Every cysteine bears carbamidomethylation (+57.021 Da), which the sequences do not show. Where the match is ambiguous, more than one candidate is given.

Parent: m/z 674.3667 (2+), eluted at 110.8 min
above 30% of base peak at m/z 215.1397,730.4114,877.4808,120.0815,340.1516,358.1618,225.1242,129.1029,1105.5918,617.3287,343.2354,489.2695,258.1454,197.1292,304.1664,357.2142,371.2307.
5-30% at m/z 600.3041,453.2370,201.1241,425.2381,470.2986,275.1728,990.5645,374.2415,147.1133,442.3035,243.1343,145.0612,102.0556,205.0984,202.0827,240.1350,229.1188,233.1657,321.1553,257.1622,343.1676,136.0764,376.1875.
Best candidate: ELDLFLQDVQK
P(correct): 0.99
Monoisotopic mass: 1346.7082 Da | Mass error: +7.9 ppm | Backbone bonds with an ion: 9 of 10 | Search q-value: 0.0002 | Source protein: EF-hand domain-containing protein (NEMVEDRAFT_v1g236565, A7RRJ5) | Taxon: Nematostella vectensis | Precursor neutral mass: 1346.719 Da
Assigned peaks:
y1 147.1133
y2 275.1728
y3 374.2415
y4 489.2695
y5 617.3287
y6 730.4114
y7 877.4808
y8 990.5645
y9 1105.5918
b2 243.1343
b3 358.1618
y1-H2O 129.1029
y2-H2O 257.1622
y2-NH3 258.1454
y3-NH3 357.2142
b2-H2O 225.1242
b3-H2O 340.1516
b4-H2O 453.2370
b5-H2O 600.3041
a1 102.0556
a2 215.1397
int LD-CO 201.1241
int LD 229.1188
int DLF 376.1875
immonium F 120.0815

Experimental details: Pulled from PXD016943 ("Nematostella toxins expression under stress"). The sample was taken from Nematostella vectensis. The digesting enzyme was trypsin. The fragmentation method was HCD, and the measurements were made on Q Exactive.